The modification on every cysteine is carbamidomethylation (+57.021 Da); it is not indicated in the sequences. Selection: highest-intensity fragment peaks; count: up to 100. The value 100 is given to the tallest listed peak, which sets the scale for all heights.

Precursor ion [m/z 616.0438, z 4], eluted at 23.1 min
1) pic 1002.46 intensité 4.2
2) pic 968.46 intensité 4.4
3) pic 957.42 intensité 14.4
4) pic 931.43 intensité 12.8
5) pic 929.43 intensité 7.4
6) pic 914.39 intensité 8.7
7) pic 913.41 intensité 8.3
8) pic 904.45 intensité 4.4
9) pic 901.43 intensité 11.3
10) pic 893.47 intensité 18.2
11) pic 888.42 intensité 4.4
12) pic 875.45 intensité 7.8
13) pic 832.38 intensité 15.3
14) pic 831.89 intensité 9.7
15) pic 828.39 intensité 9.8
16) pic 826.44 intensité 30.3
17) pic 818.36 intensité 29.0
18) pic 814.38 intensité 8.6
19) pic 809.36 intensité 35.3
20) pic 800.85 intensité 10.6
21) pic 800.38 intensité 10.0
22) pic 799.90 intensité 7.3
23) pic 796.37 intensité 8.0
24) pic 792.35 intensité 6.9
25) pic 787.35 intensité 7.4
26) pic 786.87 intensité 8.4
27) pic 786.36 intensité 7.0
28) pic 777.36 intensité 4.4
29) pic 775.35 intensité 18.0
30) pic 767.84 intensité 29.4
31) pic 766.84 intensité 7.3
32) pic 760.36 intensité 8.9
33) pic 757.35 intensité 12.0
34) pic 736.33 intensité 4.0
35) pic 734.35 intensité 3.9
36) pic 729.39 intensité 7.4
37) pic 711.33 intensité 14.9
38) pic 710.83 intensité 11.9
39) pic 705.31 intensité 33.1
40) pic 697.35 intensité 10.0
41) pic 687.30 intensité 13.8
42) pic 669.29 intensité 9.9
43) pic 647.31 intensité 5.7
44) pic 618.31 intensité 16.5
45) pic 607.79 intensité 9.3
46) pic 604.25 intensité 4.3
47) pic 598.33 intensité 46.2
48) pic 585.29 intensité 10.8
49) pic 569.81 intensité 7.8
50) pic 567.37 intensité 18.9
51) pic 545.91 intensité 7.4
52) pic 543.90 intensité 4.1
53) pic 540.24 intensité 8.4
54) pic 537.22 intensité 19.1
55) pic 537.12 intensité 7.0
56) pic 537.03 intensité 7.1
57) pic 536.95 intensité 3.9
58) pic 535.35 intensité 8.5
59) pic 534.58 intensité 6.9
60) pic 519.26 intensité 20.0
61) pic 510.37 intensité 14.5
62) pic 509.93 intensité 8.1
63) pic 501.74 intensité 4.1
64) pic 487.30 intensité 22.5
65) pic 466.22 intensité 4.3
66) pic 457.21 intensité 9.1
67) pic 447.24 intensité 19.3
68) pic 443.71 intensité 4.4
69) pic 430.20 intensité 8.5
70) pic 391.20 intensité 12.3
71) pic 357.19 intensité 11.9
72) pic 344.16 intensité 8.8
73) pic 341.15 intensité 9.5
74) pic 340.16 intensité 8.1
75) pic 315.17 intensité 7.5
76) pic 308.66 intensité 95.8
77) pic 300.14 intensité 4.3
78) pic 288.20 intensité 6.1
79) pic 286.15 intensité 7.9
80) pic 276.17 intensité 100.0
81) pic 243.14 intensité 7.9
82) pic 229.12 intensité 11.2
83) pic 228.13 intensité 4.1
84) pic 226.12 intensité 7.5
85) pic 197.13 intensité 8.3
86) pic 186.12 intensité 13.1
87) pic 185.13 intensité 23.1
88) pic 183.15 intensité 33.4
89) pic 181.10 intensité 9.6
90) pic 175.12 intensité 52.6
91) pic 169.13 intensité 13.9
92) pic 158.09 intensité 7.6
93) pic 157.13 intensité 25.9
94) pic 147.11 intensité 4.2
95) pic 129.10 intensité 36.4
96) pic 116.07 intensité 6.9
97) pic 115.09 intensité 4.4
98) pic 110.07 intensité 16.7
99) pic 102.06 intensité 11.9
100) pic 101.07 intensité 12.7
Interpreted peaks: 175.12 is y1 +R | 276.17 is y2 +T | 391.20 is y3 +D | 519.26 is y4 +Q | 308.66 is y5 2+ +P | 729.39 is y6 +I | 826.44 is y7 +P | 186.12 is b2 +GK | 315.17 is b3 +E | 430.20 is b4 +D | 604.25 is b6 +SS | 705.31 is b7 +T | 901.43 is b9 +PV | 710.83 is b13 2+ | 767.84 is b14 2+ +N | 818.36 is b15 2+ +T | 545.91 is b15 3+ | 158.09 is y1-NH3 | 300.14 is y5-NH3 2+ | 687.30 is b7-H2O | 809.36 is b15-H2O 2+ | 341.15 is internal PQD | 344.16 is internal PVM(ox) | 101.07 is Q immonium | 102.06 is E immonium | 711.33 is b13 2+ M+1
First choice: GKEDSSTPVM(ox)KDENTPIPQDTR, probability 0.99
Mods: oxidation on M10 | Chemical formula: C100H165N29O41S | Monoisotopic mass: 2460.1438 Da | Precursor mass error: +0.9 ppm | Share of listed intensity explained: 43% | Protein: DIS3-like exonuclease 2 (Dis3l2, Q8CI75) | Residues whose order the peaks leave open: G1-K2, P8-V9, M10-E13

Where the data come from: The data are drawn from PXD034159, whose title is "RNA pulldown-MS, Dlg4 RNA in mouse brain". The biological source of the sample is Mus musculus. The sample: material: brain lysate; extract: RNA pulldown eluate (biotin elution). The proteins were cleaved with trypsin. Data were collected on Q Exactive HF.